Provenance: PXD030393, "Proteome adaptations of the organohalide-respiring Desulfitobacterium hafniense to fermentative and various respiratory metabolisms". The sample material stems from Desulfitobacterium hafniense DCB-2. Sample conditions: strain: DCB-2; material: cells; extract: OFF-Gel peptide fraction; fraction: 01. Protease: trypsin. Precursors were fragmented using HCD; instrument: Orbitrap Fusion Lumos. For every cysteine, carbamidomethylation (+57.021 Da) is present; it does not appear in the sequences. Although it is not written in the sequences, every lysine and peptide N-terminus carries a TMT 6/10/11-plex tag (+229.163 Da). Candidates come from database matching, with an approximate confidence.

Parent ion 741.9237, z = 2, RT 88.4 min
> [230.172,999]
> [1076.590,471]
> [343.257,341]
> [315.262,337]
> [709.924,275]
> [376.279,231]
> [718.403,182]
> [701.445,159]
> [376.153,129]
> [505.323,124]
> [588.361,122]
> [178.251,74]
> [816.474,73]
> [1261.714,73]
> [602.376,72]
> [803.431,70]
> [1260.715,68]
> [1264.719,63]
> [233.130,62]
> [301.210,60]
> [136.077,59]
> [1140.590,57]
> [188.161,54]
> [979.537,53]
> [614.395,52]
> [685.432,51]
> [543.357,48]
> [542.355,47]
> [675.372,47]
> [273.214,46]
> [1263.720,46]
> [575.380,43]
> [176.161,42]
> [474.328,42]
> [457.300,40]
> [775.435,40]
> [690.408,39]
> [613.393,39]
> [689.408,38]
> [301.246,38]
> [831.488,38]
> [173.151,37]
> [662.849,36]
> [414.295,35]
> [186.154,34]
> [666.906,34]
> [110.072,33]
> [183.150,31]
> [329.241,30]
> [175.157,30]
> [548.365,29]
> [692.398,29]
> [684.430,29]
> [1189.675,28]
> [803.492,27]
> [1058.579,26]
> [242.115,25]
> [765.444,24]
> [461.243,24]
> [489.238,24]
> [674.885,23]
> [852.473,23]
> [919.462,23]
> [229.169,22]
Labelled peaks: 376.279 is y1 +K, 505.323 is y2 +E, 765.444 is y4 +LM[+15.9949], 1140.590 is y7 +PYD, 343.257 is b1 +L, 718.403 is b4 +PYD, 831.488 is b5 +L, 588.361 is y3-CH4SO, 701.445 is y4-CH4SO, 816.474 is y5-CH4SO, 979.537 is y6-CH4SO, 1076.590 is y7-CH4SO, 315.262 is a1, 575.380 is a3, 690.408 is a4, 803.492 is a5, 709.924 is prec-CH4SO²⁺, 376.153 is int. PYD, 489.238 is int. PYDL, 136.077 is Imm-Y, 230.172 is whole tag
Ranking:
1) LPYDLM[+15.9949]EK (confidence 99%)
PTMs: oxidation on M6
Elemental formula: C62[13C]8H113N11[15N]2O19S
Calculated monoisotopic mass: 1481.8205 Da
Error: +8.3 ppm
Share of listed intensity explained: 68%
Cleavages seen: 5 of 7
From protein: GMP synthase [glutamine-hydrolyzing] (guaA, B8FNW7)
Protein positions: 473-480
Organism: Desulfitobacterium hafniense